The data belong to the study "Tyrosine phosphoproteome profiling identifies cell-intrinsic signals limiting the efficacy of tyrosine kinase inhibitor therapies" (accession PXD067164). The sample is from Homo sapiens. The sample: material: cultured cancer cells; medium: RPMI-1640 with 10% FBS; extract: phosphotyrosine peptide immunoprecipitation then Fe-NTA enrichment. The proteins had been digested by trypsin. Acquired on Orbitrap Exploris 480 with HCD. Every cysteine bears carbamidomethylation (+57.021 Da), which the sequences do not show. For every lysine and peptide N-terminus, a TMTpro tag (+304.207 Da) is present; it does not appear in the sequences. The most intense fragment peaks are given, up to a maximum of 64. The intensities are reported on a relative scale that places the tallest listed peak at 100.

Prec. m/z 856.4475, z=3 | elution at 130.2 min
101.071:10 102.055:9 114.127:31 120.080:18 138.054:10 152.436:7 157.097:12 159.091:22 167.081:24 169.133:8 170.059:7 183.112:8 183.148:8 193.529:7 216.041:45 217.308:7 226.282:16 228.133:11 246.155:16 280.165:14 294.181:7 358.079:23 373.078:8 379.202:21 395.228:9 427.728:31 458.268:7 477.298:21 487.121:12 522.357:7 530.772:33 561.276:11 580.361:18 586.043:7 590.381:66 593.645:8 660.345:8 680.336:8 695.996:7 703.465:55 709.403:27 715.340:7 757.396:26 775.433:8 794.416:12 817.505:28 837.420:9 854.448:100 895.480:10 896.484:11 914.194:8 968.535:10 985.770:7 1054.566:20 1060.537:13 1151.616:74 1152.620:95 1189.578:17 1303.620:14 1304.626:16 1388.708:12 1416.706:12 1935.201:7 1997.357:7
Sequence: TALLNY[Phospho]ENLPSLPPVWEAR
Confidence: 99%
Next best: none close
Modified residues: phosphorylation on Y6; Elemental formula: C109[13C]7H181N26[15N]2O35P; Precursor mass error: +1.9 ppm; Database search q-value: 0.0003; From protein: Fibroblast growth factor receptor substrate 2 (FRS2, Q8WU20); Measured neutral mass: 2566.321 Da; Order taken from the database: T1-A2, S11-L12, W16-E17, A18-R19
Fragment assignments: 246.155 -> y_2, 561.276 -> y_4, 660.345 -> y_5, 757.396 -> y_6, 379.202 -> y_6²⁺, 854.448 -> y_7, 427.728 -> y_7²⁺, 1054.566 -> y_9, 1151.616 -> y_10, 477.298 -> b_2, 590.381 -> b_3, 703.465 -> b_4, 817.505 -> b_5, 1060.537 -> b_6, 1189.578 -> b_7, 1303.620 -> b_8, 1416.706 -> b_9, 837.420 -> y_7-NH3, 1388.708 -> a_9, 228.133 -> int(LN), 294.181 -> int(PPV), 358.079 -> int(NY[Phospho]), 373.078 -> int(Y[Phospho]E), 395.228 -> int(PSLP), 487.121 -> int(NY[Phospho]E), 680.336 -> int(PPVWEA), 102.055 -> imm(E), 159.091 -> imm(W), 216.041 -> imm(Y(ph)), 1152.620 -> y_10+i, 1304.626 -> b_8+i